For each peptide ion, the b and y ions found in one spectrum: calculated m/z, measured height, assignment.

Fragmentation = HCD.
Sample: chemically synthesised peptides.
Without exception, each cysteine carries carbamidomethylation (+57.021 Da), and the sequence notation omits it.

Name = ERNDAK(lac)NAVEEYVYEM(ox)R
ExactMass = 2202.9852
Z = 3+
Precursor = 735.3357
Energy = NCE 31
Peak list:
m/z 486.231 (I=999) b8²⁺
m/z 614.260 (I=842) y4
m/z 971.454 (I=672) b8
m/z 1134.477 (I=470) y8
m/z 1005.435 (I=390) y7
m/z 175.119 (I=390) y1
m/z 713.329 (I=383) y5
m/z 451.197 (I=369) y3
m/z 876.392 (I=313) y6
m/z 450.712 (I=270) b7²⁺
m/z 786.374 (I=264) b6
m/z 586.258 (I=250) b5
m/z 322.154 (I=218) y2
m/z 1199.565 (I=202) b10
m/z 900.417 (I=191) b7
m/z 600.286 (I=146) b10²⁺
m/z 877.405 (I=134) b14²⁺
m/z 1328.608 (I=127) b11
m/z 393.691 (I=123) b6²⁺
m/z 515.221 (I=113) b4
m/z 535.765 (I=112) b9²⁺
m/z 664.807 (I=111) b11²⁺
m/z 1233.546 (I=73) y9
m/z 286.151 (I=68) b2
m/z 746.339 (I=60) b12²⁺
m/z 503.221 (I=55) y7²⁺
m/z 1491.671 (I=36) b12
m/z 400.194 (I=33) b3
m/z 1015.444 (I=25) b16²⁺
m/z 617.276 (I=24) y9²⁺
m/z 709.816 (I=18) y11²⁺
m/z 438.700 (I=11) y6²⁺
m/z 1418.626 (I=10) y11
m/z 307.634 (I=7) y4²⁺
m/z 1590.739 (I=6) b13

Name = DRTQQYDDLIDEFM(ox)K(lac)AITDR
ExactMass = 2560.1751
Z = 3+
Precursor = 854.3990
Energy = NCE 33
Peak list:
m/z 1022.417 (I=999) b8
m/z 391.194 (I=568) y3
m/z 1135.501 (I=554) b9
m/z 775.431 (I=420) y6
m/z 175.119 (I=417) y1
m/z 575.315 (I=387) y5
m/z 504.278 (I=363) y4
m/z 1248.585 (I=268) b10
m/z 629.300 (I=222) b5
m/z 1313.604 (I=219) y10
m/z 922.466 (I=192) y7
m/z 907.390 (I=192) b7
m/z 1363.612 (I=167) b11
m/z 1492.655 (I=145) b12
m/z 1069.535 (I=142) y8
m/z 290.146 (I=129) y2
m/z 501.242 (I=100) b4
m/z 792.363 (I=87) b6
m/z 461.737 (I=85) y7²⁺
m/z 511.712 (I=79) b8²⁺
m/z 535.271 (I=70) y8²⁺
m/z 1198.577 (I=53) y9
m/z 1639.724 (I=48) b13
m/z 1426.688 (I=36) y11
m/z 373.183 (I=32) b3
m/z 568.254 (I=29) b9²⁺

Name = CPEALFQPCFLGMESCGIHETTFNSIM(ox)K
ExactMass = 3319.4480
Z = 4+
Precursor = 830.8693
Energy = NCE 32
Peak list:
m/z 755.376 (I=999) y6
m/z 294.148 (I=646) y2
m/z 957.471 (I=424) y8
m/z 820.874 (I=422) y14²⁺
m/z 147.113 (I=416) y1
m/z 1086.514 (I=400) y9
m/z 868.385 (I=251) y22³⁺
m/z 612.290 (I=229) y10²⁺
m/z 856.423 (I=180) y7
m/z 608.307 (I=142) y5
m/z 846.381 (I=116) b7
m/z 479.239 (I=92) y8²⁺
m/z 885.395 (I=73) y15²⁺
m/z 1393.678 (I=59) y12
m/z 943.434 (I=51) b8
m/z 494.264 (I=36) y4
m/z 1363.617 (I=30) b11
m/z 407.232 (I=24) y3
m/z 1223.573 (I=23) y10
m/z 1420.639 (I=17) b12
m/z 458.170 (I=14) b4
m/z 1233.023 (I=11) b21²⁺

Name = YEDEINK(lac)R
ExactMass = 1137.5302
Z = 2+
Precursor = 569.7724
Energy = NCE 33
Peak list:
m/z 846.432 (I=999) y6
m/z 489.278 (I=300) y3
m/z 975.474 (I=299) y7
m/z 602.362 (I=281) y4
m/z 731.405 (I=260) y5
m/z 175.119 (I=220) y1
m/z 293.113 (I=190) b2
m/z 408.140 (I=88) b3
m/z 375.235 (I=54) y2
m/z 537.183 (I=21) b4
m/z 764.310 (I=9) b6

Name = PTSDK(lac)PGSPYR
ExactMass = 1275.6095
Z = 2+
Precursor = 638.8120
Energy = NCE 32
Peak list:
m/z 676.341 (I=999) y6
m/z 1078.516 (I=385) y9
m/z 876.457 (I=341) y7
m/z 199.108 (I=248) b2
m/z 175.119 (I=213) y1
m/z 1179.564 (I=201) y10
m/z 401.167 (I=167) b4
m/z 991.484 (I=105) y8
m/z 601.283 (I=98) b5
m/z 579.289 (I=94) y5
m/z 286.140 (I=76) b3
m/z 438.732 (I=49) y7²⁺
m/z 522.267 (I=42) y4
m/z 435.235 (I=39) y3
m/z 378.182 (I=30) b7²⁺
m/z 590.286 (I=26) y10²⁺
m/z 496.246 (I=22) y8²⁺
m/z 551.756 (I=13) b10²⁺
m/z 1102.505 (I=9) b10
m/z 338.674 (I=8) y6²⁺
m/z 539.762 (I=7) y9²⁺
m/z 755.357 (I=4) b7

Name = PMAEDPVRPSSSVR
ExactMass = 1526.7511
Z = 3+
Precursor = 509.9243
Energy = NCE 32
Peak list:
m/z 650.336 (I=999) y12²⁺
m/z 492.783 (I=923) y9²⁺
m/z 715.856 (I=652) y13²⁺
m/z 229.101 (I=308) b2
m/z 175.119 (I=226) y1
m/z 614.818 (I=151) y11²⁺
m/z 550.296 (I=150) y10²⁺
m/z 300.138 (I=117) b3
m/z 632.336 (I=104) y6
m/z 544.207 (I=75) b5
m/z 429.180 (I=35) b4
m/z 444.257 (I=35) y8²⁺
m/z 394.722 (I=16) y7²⁺
m/z 448.718 (I=7) b8²⁺
m/z 316.672 (I=6) y6²⁺
m/z 584.277 (I=5) b11²⁺
m/z 627.793 (I=5) b12²⁺
m/z 361.219 (I=4) y3
m/z 1254.578 (I=2) b12
m/z 677.327 (I=2) b13²⁺

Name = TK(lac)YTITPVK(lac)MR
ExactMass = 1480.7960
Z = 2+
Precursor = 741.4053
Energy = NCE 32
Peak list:
m/z 302.171 (I=999) b2
m/z 1180.639 (I=490) y9
m/z 803.444 (I=472) y6
m/z 1017.576 (I=378) y8
m/z 702.397 (I=375) y5
m/z 465.234 (I=314) b3
m/z 916.528 (I=261) y7
m/z 175.119 (I=232) y1
m/z 566.282 (I=217) b4
m/z 506.276 (I=91) y3
m/z 654.349 (I=55) b10²⁺
m/z 306.159 (I=33) y2
m/z 439.237 (I=22) b7²⁺
m/z 390.711 (I=5) b6²⁺

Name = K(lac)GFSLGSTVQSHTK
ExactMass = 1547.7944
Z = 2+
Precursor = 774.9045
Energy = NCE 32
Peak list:
m/z 944.480 (I=999) y9
m/z 405.213 (I=713) b3
m/z 258.145 (I=515) b2
m/z 248.160 (I=291) y2
m/z 492.245 (I=227) b4
m/z 385.219 (I=213) y3
m/z 472.251 (I=199) y4
m/z 1057.564 (I=198) y10
m/z 701.852 (I=194) b13²⁺
m/z 1348.686 (I=183) y13
m/z 1144.596 (I=154) y11
m/z 887.458 (I=141) y8
m/z 147.113 (I=137) y1
m/z 699.378 (I=78) y6
m/z 529.285 (I=67) y10²⁺
m/z 646.336 (I=55) y12²⁺
m/z 800.426 (I=54) y7
m/z 1301.648 (I=44) b12
m/z 1291.664 (I=35) y12
m/z 600.310 (I=31) y5
m/z 605.329 (I=18) b5
m/z 1164.589 (I=18) b11
m/z 949.499 (I=10) b9